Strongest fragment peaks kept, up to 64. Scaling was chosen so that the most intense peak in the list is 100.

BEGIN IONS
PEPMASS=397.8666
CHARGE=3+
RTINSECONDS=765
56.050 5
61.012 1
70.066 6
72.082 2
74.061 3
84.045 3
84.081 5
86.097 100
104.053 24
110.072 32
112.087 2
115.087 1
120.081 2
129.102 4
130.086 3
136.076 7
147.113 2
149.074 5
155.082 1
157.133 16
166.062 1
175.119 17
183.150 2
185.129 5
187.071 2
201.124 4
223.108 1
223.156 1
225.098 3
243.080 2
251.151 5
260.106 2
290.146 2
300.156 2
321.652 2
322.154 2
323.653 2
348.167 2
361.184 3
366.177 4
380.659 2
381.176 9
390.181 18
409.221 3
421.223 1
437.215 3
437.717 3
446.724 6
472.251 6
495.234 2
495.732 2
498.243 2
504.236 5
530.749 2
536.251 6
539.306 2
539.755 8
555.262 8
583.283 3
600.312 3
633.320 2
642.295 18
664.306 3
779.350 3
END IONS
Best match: LADLHSGHADR (99%)
Formula: C49H78N18O17
Calculated mass: 1190.5792 Da
Precursor error: -1.1 ppm
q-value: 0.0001
Precursor neutral mass: 1190.578 Da
Matched peaks:
175.119: y1+
290.146: y2+
361.184: y3+
498.243: y4+
555.262: y5+
642.295: y6+
321.652: y6++
779.350: y7+
390.181: y7++
446.724: y8++
504.236: y9++
539.755: y10++
185.129: b2+
300.156: b3+
381.176: y7-H2O++
437.717: y8-H2O++
495.234: y9-H2O++
530.749: y10-H2O++
157.133: a2+
187.071: internal AD
223.156: internal LH-CO
225.098: internal HS
251.151: internal LH
366.177: internal DLH
437.215: internal ADLH
86.097: immonium L/I
110.072: immonium H
112.087: immonium R-NH3
495.732: y9-H2O++ iso1

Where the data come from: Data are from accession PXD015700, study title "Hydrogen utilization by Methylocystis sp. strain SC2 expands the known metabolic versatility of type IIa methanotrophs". This one is from Methylocystis hydrogenophila. The digesting enzyme was trypsin. Acquired on Q Exactive.